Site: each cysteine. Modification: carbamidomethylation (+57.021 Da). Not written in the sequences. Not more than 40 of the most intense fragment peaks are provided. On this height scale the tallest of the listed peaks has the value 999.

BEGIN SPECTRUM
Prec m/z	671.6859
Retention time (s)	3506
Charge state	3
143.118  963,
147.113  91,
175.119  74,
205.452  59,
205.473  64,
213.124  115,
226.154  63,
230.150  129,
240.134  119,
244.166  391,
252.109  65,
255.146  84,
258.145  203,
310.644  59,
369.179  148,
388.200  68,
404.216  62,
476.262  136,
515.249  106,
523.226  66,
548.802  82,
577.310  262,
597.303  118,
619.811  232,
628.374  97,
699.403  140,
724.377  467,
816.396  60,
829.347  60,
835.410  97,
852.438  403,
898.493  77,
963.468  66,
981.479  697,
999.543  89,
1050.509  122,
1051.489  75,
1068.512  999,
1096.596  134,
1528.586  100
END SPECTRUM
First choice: NHSPSPPVTPTGAAPSLASPK, probability 0.99
Mods: none
Molecular formula: C88H141N25O29
Calculated mass: 2012.0327 Da
Matched intensity: 18%
Bond coverage: 10 of 20
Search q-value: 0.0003
Observed mass: 2012.036 Da
Order taken from the database: N1-H2, S3-S5, P7-V8, G12-A14, P15-S19
Annotated peaks: [(147.113, "y1"), (244.166, "y2"), (699.403, "y7"), (898.493, "y10"), (999.543, "y11"), (1096.596, "y12"), (548.802, "y12^2"), (252.109, "b2"), (523.226, "b5"), (310.644, "b6^2"), (816.396, "b8"), (226.154, "y2-18")]

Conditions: The sample derives from Homo sapiens. Peptides were generated by digestion with trypsin. The measurements used Q Exactive HF as the mass spectrometer and HCD for fragmentation.